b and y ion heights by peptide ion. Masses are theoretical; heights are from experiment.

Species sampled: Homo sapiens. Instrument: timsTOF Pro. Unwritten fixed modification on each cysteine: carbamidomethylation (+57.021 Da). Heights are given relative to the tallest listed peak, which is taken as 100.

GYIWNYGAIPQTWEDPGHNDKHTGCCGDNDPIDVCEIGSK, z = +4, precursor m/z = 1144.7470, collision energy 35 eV
334.176 10 b3
520.255 100 b4
634.298 46 b5
797.362 86 b6
839.856 49 y15 2+
854.383 44 b7
1038.504 52 b9
1117.556 86 y10
1131.483 25 y20 2+
1135.557 12 b10

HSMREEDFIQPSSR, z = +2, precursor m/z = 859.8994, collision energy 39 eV
446.236 100 y4
512.240 88 b4
574.294 22 y5
641.282 44 b5
770.325 20 b6
834.447 70 y7
885.352 54 b7
1032.420 40 b8

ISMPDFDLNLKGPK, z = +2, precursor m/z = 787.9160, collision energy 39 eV
301.187 46 y3
332.164 35 b3
429.217 43 b4
429.282 100 y4
542.366 85 y5
544.244 65 b5
656.409 45 y6
769.493 46 y7
884.520 65 y8
1031.588 40 y9
1033.466 77 b9
1146.615 54 y10
1243.668 48 y11
1274.645 38 b11

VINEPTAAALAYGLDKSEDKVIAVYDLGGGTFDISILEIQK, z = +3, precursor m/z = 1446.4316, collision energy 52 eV
275.171 90 y2
456.245 70 b4
517.298 59 y4
743.466 62 y6
1093.571 16 b21 2+
1150.113 70 b22 2+
1235.165 100 b24 2+
1316.697 55 b25 2+
1374.211 29 b26 2+
1430.753 35 b27 2+
1697.856 85 b33 2+

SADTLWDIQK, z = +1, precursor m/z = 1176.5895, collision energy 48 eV
274.103 88 b3
375.151 56 b4
388.255 67 y3
488.235 100 b5
503.282 49 y4
674.314 43 b6
689.362 61 y5
789.341 44 b7
802.446 21 y6
902.425 64 b8
903.493 43 y7
1018.520 48 y8
1030.484 22 b9

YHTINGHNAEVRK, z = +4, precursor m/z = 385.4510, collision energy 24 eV
301.130 46 b2
303.214 50 y2
358.706 63 y6 2+
402.177 99 b3
402.282 64 y3
427.236 10 y7 2+
455.746 48 y8 2+
512.768 45 y9 2+
531.325 37 y4
569.310 35 y10 2+
602.362 58 y5
716.405 100 y6
853.464 63 y7
910.485 45 y8

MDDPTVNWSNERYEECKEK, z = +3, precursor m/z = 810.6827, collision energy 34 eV
247.075 100 b2
362.102 60 b3
560.202 40 b5
564.281 18 y4
571.269 18 y8 2+
659.271 63 b6
692.812 33 y10 2+
723.309 69 b12 2+
736.328 44 y11 2+
773.313 8 b7
829.367 60 y12 2+
886.389 34 y13 2+
935.923 68 y14 2+
986.447 64 y15 2+
1034.973 34 y16 2+
1092.487 30 y17 2+
1150.000 8 y18 2+

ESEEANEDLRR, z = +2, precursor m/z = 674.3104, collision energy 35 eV
346.124 80 b3
444.304 62 y3
475.167 100 b4
546.204 84 b5
904.317 56 b8
1002.496 51 y8
1131.539 53 y9

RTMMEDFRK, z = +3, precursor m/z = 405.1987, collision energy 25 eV
258.156 28 b2
260.622 7 b4 2+
303.214 17 y2
389.197 100 b3
450.282 97 y3
456.191 31 b7 2+
520.237 49 b4
534.242 25 b8 2+
565.309 62 y4
649.280 31 b5
694.352 27 y5
764.307 18 b6
825.392 7 y6

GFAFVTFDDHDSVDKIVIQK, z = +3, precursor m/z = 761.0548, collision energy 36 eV
275.171 25 y2
276.134 69 b3
388.255 22 y3
423.203 28 b4
487.324 24 y4
522.271 10 b5
623.319 34 b6
626.767 38 b11 2+
641.362 100 y11 2+
698.875 45 y12 2+
728.503 9 y6
756.389 23 y13 2+
829.923 53 y14 2+
880.447 41 y15 2+
929.981 27 y16 2+
942.598 7 y8
1003.515 19 y17 2+
1003.997 18 b18 2+
1039.034 47 y18 2+
1144.657 17 y10
1681.749 28 b15

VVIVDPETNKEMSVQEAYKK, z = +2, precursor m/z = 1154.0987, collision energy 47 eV
312.228 62 b3
509.308 44 y4
638.351 14 y5
766.409 13 y6
853.467 14 b8
865.478 74 y7
952.510 100 y8
1555.778 36 y13

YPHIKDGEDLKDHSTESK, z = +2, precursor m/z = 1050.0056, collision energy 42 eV
464.235 39 y4
511.266 18 b4
551.267 98 y5
688.326 100 y6
754.388 61 b6
931.448 47 y8
1044.532 72 y9
1168.563 21 b10

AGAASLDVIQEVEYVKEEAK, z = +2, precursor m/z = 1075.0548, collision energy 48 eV
271.140 15 b4
347.193 34 y3
358.172 61 b5
471.256 70 b6
476.235 94 y4
586.283 44 b7
604.330 100 y5
685.352 54 b8
798.436 41 b9
866.462 54 y7
926.494 15 b10
995.504 12 y8
1055.537 12 b11
1094.573 29 y9
1223.615 27 y10
1351.674 69 y11
1464.758 14 y12
1545.780 51 b15
1678.853 46 y14

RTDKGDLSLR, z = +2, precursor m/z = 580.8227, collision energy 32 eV
373.183 24 b3
488.319 69 y4
603.346 10 y5
660.367 12 y6
673.326 100 b6
786.410 54 b7
788.462 48 y7
873.442 30 b8
986.527 10 b9
1004.537 24 y9